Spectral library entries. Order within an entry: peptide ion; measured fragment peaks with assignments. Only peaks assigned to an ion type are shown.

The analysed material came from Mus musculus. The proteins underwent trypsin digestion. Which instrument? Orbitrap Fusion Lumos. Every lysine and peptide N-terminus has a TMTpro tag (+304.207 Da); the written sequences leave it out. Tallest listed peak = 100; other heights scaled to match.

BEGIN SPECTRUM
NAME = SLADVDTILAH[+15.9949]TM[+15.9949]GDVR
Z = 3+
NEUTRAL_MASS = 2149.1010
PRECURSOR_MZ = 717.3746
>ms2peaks
110.070  10 = Imm-H
175.118  14 = y1
215.102  10 = DV internal
274.187  88 = y2
330.129  6 = DVD internal
392.246  10 = b1
505.330  17 = b2
529.272  7 = y5-CH4SO
576.367  24 = b3
593.271  5 = y5
630.320  31 = y6-CH4SO
691.394  100 = b4
694.318  28 = y6
783.374  9 = y7-CH4SO
790.462  43 = b5
829.361  26 = y7-H2O
847.372  6 = y7
854.411  10 = y8-CH4SO
900.397  6 = y8-H2O
905.489  51 = b6
918.408  5 = y8
967.494  8 = y9-CH4SO
988.526  49 = b7-H2O
1006.537  57 = b7
1101.610  13 = b8-H2O
1119.619  12 = b8
1232.705  6 = b9
END SPECTRUM
Estimated confidence: 0.90

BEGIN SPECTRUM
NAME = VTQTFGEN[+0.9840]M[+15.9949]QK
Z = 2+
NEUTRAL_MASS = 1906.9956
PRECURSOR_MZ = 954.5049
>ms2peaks
305.214  70 = intact tag
376.287  55 = a1
404.282  100 = b1
451.319  64 = y1
505.330  39 = b2
562.352  30 = y2-NH3
579.378  24 = y2
615.379  11 = b3-H2O
633.388  32 = b3
662.415  84 = y3-CH4SO
726.412  29 = y3
734.436  31 = b4
777.442  39 = y4-CH4SO
841.440  17 = y4
853.508  11 = a5
881.504  15 = b5
938.524  11 = b6
963.506  24 = y6-CH4SO
1067.568  23 = b7
1110.574  9 = y7-CH4SO
1154.598  10 = a8
1182.595  28 = b8
END SPECTRUM
Estimated confidence: 0.99